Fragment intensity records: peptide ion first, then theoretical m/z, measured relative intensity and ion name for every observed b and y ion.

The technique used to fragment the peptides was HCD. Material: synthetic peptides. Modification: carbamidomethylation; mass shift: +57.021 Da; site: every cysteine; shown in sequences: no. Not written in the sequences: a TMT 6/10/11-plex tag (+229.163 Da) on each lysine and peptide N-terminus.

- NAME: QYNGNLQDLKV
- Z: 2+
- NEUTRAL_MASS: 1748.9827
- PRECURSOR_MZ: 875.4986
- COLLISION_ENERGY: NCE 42
358.229:100 <b1>
475.344:36 <y2>
521.292:28 <b2>
558.335:25 <y8++>
588.428:51 <y3>
635.335:22 <b3>
692.357:12 <b4>
703.455:13 <y4>
806.399:38 <b5>
816.959:2 <b10++>
831.514:10 <y5>
919.484:12 <b6>
944.598:4 <y6>
1047.542:9 <b7>
1058.641:2 <y7>
1115.662:4 <y8>
1162.569:24 <b8>
1229.705:3 <y9>
1275.653:5 <b9>
1392.768:4 <y10>

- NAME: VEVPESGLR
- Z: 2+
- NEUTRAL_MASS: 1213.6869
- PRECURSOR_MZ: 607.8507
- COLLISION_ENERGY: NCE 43
175.119:62 <y1>
288.203:4 <y2>
329.239:31 <b1>
345.224:7 <y3>
432.257:52 <y4>
458.281:100 <b2>
557.350:71 <b3>
561.299:2 <y5>
654.402:3 <b4>
658.352:29 <y6>
757.420:22 <y7>
783.445:12 <b5>
870.477:5 <b6>
886.463:15 <y8>
927.498:12 <b7>

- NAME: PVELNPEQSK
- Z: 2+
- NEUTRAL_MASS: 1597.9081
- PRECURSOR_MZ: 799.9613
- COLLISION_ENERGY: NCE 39
327.223:5 <b1>
376.276:32 <y1>
409.234:1 <y5++>
426.291:42 <b2>
463.308:36 <y2>
555.334:100 <b3>
591.366:29 <y3>
668.418:37 <b4>
720.409:7 <y4>
782.461:59 <b5>
817.462:81 <y5>
879.514:2 <b6>
931.505:19 <y6>
1008.556:7 <b7>
1044.589:9 <y7>
1136.615:3 <b8>
1173.631:5 <y8>
1272.700:1 <y9>

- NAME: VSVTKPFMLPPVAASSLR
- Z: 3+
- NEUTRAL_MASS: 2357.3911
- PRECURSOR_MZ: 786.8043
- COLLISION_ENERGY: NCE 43
175.119:48 <y1>
288.203:9 <y2>
329.239:53 <b1>
375.235:7 <y3>
400.735:7 <y8++>
416.271:50 <b2>
449.261:10 <y9++>
462.267:8 <y4>
487.326:74 <b5++>
515.339:27 <b3>
533.304:9 <y5>
535.852:7 <b6++>
604.341:23 <y6>
609.387:86 <b7++>
616.387:25 <b4>
674.907:66 <b8++>
703.410:12 <y7>
731.449:38 <b9++>
779.975:2 <b10++>
800.462:36 <y8>
872.013:3 <y14++>
878.036:2 <b12++>
897.515:100 <y9>
913.554:1 <b13++>
922.537:3 <y15++>
973.645:9 <b5>
992.589:4 <b15++>
1010.599:16 <y10>
1015.587:4 <y17++>
1092.647:1 <b17++>
1141.640:10 <y11>
1217.766:3 <b7>
1288.708:4 <y12>
1348.806:3 <b8>
1385.761:41 <y13>
1461.890:2 <b9>

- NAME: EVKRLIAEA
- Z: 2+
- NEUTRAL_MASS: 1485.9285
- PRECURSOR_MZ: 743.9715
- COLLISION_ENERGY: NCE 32
290.135:1 <y3>
359.213:8 <b1>
458.281:4 <b2>
486.324:19 <b4++>
515.335:1 <y7++>
542.866:12 <b5++>
564.869:24 <y8++>
599.408:34 <b6++>
634.926:30 <b7++>
672.404:5 <y6>
699.448:100 <b8++>
815.539:3 <b3>
1029.662:2 <y7>
1128.730:5 <y8>
1197.808:1 <b6>

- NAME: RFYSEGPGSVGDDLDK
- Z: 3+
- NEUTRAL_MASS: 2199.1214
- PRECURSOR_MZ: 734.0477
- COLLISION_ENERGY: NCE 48
193.639:12 <b1++>
267.173:4 <b2++>
348.705:3 <b3++>
376.276:100 <y1>
386.271:23 <b1>
392.221:8 <b4++>
456.742:22 <b5++>
485.253:25 <b6++>
491.303:38 <y2>
533.780:13 <b7++>
562.290:17 <b8++>
604.387:17 <y3>
605.806:4 <b9++>
696.403:4 <b3>
719.414:8 <y4>
783.435:4 <b4>
834.441:2 <y5>
891.462:8 <y6>
912.478:11 <b5>
969.499:11 <b6>
1066.552:1 <b7>
1123.573:2 <b8>

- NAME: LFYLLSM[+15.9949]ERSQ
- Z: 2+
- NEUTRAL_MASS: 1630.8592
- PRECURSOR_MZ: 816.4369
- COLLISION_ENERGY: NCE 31
147.076:7 <y1>
234.108:19 <y2>
343.254:100 <b1>
390.210:26 <y3>
490.323:60 <b2>
519.252:11 <y4>
653.386:44 <b3>
666.288:4 <y5>
699.886:25 <b9++>
743.402:18 <b10++>
753.320:17 <y6>
766.470:61 <b4>
866.404:17 <y7>
879.554:43 <b5>
966.586:19 <b6>
979.488:13 <y8>
1113.622:2 <b7>
1142.551:17 <y9>
1242.664:6 <b8>
1289.620:26 <y10>